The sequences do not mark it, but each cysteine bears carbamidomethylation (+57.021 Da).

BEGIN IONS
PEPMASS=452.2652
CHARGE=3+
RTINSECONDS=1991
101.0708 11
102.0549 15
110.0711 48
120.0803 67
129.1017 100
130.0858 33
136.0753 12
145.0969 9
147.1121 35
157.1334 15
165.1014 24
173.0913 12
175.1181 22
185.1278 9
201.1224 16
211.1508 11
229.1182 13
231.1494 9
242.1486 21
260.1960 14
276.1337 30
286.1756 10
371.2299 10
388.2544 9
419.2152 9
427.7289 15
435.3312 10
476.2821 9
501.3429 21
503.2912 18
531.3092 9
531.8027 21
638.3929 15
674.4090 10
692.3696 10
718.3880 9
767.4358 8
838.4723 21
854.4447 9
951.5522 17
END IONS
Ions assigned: 101.0708 -> imm. Q, 102.0549 -> imm. E, 110.0711 -> imm. H, 120.0803 -> imm. F, 129.1017 -> y1-H2O, 130.0858 -> y1-NH3, 147.1121 -> y1, 157.1334 -> int. LA-CO, 185.1278 -> int. LA, 242.1486 -> int. QL, 260.1960 -> y2, 276.1337 -> int. FQ, 371.2299 -> y3-NH3, 388.2544 -> y3, 419.2152 -> b7-NH3 2+, 427.7289 -> b7 2+, 476.2821 -> y8 2+, 501.3429 -> y4, 531.3092 -> y9-H2O 2+, 531.8027 -> y9-NH3 2+, 638.3929 -> y5, 767.4358 -> y6, 838.4723 -> y7, 854.4447 -> b7, 951.5522 -> y8
Interpretation: KFQLAEHIQIK [0.99]
Mods: none | Monoisotopic mass: 1353.7769 Da | Error: -2.3 ppm | Matched intensity: 75% | Cleavages seen: 8 of 10 | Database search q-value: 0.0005 | Precursor neutral mass: 1353.774 Da

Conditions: For digestion, trypsin was used. Run on Q Exactive HF-X.